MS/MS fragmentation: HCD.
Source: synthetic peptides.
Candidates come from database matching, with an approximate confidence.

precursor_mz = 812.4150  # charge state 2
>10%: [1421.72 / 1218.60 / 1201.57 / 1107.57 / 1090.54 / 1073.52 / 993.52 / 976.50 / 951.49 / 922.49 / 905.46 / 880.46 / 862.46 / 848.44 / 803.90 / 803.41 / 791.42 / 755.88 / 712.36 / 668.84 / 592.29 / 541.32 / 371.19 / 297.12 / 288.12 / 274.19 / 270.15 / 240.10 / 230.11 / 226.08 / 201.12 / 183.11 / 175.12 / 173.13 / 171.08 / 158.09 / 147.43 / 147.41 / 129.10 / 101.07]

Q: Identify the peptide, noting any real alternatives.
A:
  LSSTQNAGGSYQRVR (0.99)

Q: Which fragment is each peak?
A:
| m/z | ion |
|---|---|
| 101.07 | immonium Q |
| 158.09 | y1-NH3 |
| 173.13 | a2 |
| 175.12 | y1 |
| 183.11 | b2-H2O |
| 201.12 | b2 |
| 230.11 | TQ internal |
| 270.15 | b3-H2O |
| 274.19 | y2 |
| 371.19 | b4-H2O |
| 541.32 | y4-NH3 |
| 668.84 | y12++ |
| 712.36 | y13++ |
| 755.88 | y14++ |
| 791.42 | y6-NH3 |
| 803.41 | p-H2O++ |
| 803.90 | p-NH3++ |
| 848.44 | y7-NH3 |
| 905.46 | y8-NH3 |
| 922.49 | y8 |
| 976.50 | y9-NH3 |
| 993.52 | y9 |
| 1090.54 | y10-NH3 |
| 1107.57 | y10 |
| 1218.60 | y11-NH3 |

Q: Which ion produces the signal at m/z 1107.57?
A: m/z 1107.57 corresponds to y10, i.e. the last 10 residues (NAGGSYQRVR), charge 1+.

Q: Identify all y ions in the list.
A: y1, y2, y8, y9, y10, y12, y13 and y14.